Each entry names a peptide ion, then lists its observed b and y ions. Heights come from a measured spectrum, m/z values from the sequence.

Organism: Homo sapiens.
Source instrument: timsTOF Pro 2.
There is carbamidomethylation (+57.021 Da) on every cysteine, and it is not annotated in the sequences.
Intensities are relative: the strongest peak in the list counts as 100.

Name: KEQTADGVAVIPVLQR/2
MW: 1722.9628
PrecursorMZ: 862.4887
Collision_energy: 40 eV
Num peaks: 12
386.203 100 b_3+
515.330 57 y_4+
612.383 65 y_5+
673.315 94 b_6+
725.467 36 y_6+
824.535 61 y_7+
895.572 69 y_8+
999.511 74 b_10+
1051.662 35 y_10+
1112.595 46 b_11+
1166.689 48 y_11+
1237.726 50 y_12+

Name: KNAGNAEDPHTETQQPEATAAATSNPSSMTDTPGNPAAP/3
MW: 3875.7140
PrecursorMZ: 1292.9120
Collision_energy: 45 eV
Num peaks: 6
355.198 86 y_4+
623.315 57 y_7+
800.353 79 b_8+
811.364 100 b_15++
1211.049 39 b_24++
1577.187 99 b_31++

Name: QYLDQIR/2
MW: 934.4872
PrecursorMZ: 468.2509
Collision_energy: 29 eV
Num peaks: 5
288.203 39 y_2+
416.262 61 y_3+
531.289 79 y_4+
644.373 100 y_5+
807.436 32 y_6+

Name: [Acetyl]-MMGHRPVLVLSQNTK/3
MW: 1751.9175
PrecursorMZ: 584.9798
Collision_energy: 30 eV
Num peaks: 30
305.099 35 b_2+
345.693 40 y_6++
362.120 26 b_3+
362.203 23 y_3+
426.204 69 b_7++
482.746 45 b_8++
490.262 14 y_4+
499.179 14 b_4+
532.281 36 b_9++
549.830 30 y_10++
577.294 43 y_5+
588.823 49 b_10++
627.880 27 y_11++
632.339 23 b_11++
655.280 23 b_5+
690.378 78 y_6+
696.368 17 b_12++
696.410 43 y_12++
724.920 80 y_13++
753.389 35 b_13++
789.446 12 y_7+
790.440 100 y_14++
803.913 26 b_14++
851.401 15 b_7+
902.531 18 y_8+
964.486 30 b_8+
1001.599 16 y_9+
1063.554 6 b_9+
1176.638 20 b_10+
1263.670 19 b_11+

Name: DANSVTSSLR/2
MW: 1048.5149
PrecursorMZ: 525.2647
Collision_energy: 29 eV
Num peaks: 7
462.267 66 y_4+
487.215 100 b_5+
563.315 61 y_5+
588.262 57 b_6+
662.383 47 y_6+
749.415 53 y_7+
863.458 40 y_8+

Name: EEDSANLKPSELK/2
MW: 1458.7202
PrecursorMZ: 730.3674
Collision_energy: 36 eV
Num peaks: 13
260.197 91 y_2+
374.119 40 b_3+
389.239 37 y_3+
532.189 57 b_5+
573.324 100 y_5+
701.419 55 y_6+
759.316 39 b_7+
814.503 48 y_7+
887.411 30 b_8+
928.546 42 y_8+
1086.615 39 y_10+
1200.538 17 b_11+
1201.642 22 y_11+

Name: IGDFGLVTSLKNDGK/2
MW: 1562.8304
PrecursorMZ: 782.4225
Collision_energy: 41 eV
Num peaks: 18
286.140 63 b_3+
319.161 77 y_3+
433.204 68 y_4+
433.208 90 b_4+
490.230 33 b_5+
561.299 67 y_5+
603.314 73 b_6+
674.383 80 y_6+
702.382 77 b_7+
761.415 77 y_7+
862.463 100 y_8+
890.462 47 b_9+
961.531 61 y_9+
1074.615 48 y_10+
1131.637 73 y_11+
1131.641 88 b_11+
1360.711 75 b_13+
1450.754 6 y_14+

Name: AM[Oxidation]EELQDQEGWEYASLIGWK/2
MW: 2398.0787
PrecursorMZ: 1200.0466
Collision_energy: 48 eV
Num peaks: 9
390.214 83 y_3+
477.165 100 b_4+
503.298 40 y_4+
616.382 45 y_5+
703.414 82 y_6+
774.451 46 y_7+
961.393 81 b_8+
1333.536 79 b_11+
1438.700 66 y_12+

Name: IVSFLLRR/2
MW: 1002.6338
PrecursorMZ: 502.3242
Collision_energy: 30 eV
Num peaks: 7
300.192 100 b_3+
444.304 53 y_3+
557.388 55 y_4+
673.428 41 b_6+
704.457 55 y_5+
791.489 70 y_6+
829.529 40 b_7+